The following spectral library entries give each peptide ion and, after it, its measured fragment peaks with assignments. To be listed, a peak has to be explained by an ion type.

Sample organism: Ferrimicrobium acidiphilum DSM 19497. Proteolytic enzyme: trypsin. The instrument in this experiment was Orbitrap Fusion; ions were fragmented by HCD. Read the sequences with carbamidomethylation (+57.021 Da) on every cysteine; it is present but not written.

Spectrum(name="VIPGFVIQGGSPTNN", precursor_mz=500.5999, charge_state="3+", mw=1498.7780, data=[(133.061,40,"y1"),(185.165,100,"a2"),(213.160,42,"b2"),(230.077,13,"y2-NH3"),(247.104,24,"y2"),(302.151,37,"internal PGF"),(313.152,8,"internal PTN"),(401.219,97,"internal PGFV"),(427.195,10,"y4-H2O"),(428.178,40,"y4-NH3"),(445.204,44,"y4"),(486.308,17,"a5"),(514.304,49,"b5"),(532.237,10,"y5"),(613.371,19,"b6"),(642.364,30,"internal PGFVIQ"),(646.282,12,"y7")])
Probability correct: 0.99

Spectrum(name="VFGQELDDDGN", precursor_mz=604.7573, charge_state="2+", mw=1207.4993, data=[(120.081,16,"imm. F"),(133.061,100,"y1"),(173.056,29,"y2-NH3"),(190.082,54,"y2"),(219.149,31,"a2"),(231.062,20,"internal DD"),(247.145,31,"b2"),(315.132,28,"internal GQE"),(333.156,22,"internal FGQ"),(346.087,17,"internal DDD"),(403.115,18,"y4-NH3"),(432.226,24,"b4"),(517.159,27,"y5-H2O"),(533.278,17,"a5"),(535.166,32,"y5"),(543.247,21,"b5-H2O"),(561.272,32,"b5"),(648.253,34,"y6"),(674.355,27,"b6"),(789.386,21,"b7"),(1059.445,19,"b10-NH3")])
Probability correct: 0.99

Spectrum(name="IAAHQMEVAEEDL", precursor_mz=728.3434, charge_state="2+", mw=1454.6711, data=[(132.102,18,"y1"),(201.087,24,"internal AE"),(247.128,37,"y2"),(781.368,80,"b7"),(880.435,100,"b8"),(951.477,91,"b9"),(1080.515,58,"b10"),(1209.556,26,"b11")])
Probability correct: 0.99

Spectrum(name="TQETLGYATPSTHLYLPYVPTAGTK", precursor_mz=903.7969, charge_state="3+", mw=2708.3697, data=[(230.114,28,"b2"),(341.146,4,"b3-H2O"),(359.157,14,"b3"),(442.194,8,"b4-H2O"),(460.205,10,"b4"),(467.256,4,"y9²⁺"),(537.269,3,"internal YLPY"),(545.292,3,"a5"),(555.278,11,"b5-H2O"),(573.291,6,"b5"),(574.321,31,"y6"),(612.301,4,"b6-H2O"),(673.390,3,"y7"),(699.349,3,"internal PSTHLY"),(775.365,4,"b7-H2O"),(872.971,21,"y16²⁺"),(873.472,27,"y16²⁺ isotope"),(898.130,6,"precursor-NH3³⁺"),(923.495,14,"y17²⁺"),(933.508,49,"y9"),(950.003,4,"y18-H2O²⁺"),(959.015,19,"y18²⁺"),(959.514,26,"y18²⁺ isotope"),(1040.544,15,"y19²⁺"),(1041.047,25,"y19²⁺ isotope"),(1046.592,12,"y10"),(1060.044,6,"y20-H2O²⁺"),(1069.056,64,"y20²⁺"),(1069.556,100,"y20²⁺ isotope"),(1125.600,19,"y21²⁺"),(1126.099,31,"y21²⁺ isotope"),(1167.620,3,"y22-NH3²⁺"),(1176.121,20,"y22²⁺"),(1176.623,38,"y22²⁺ isotope"),(1209.656,17,"y11"),(1232.136,9,"y23-NH3²⁺"),(1240.640,26,"y23²⁺"),(1241.144,53,"y23²⁺ isotope"),(1322.738,6,"y12"),(1459.792,5,"y13"),(1744.938,8,"y16")])
Probability correct: 0.99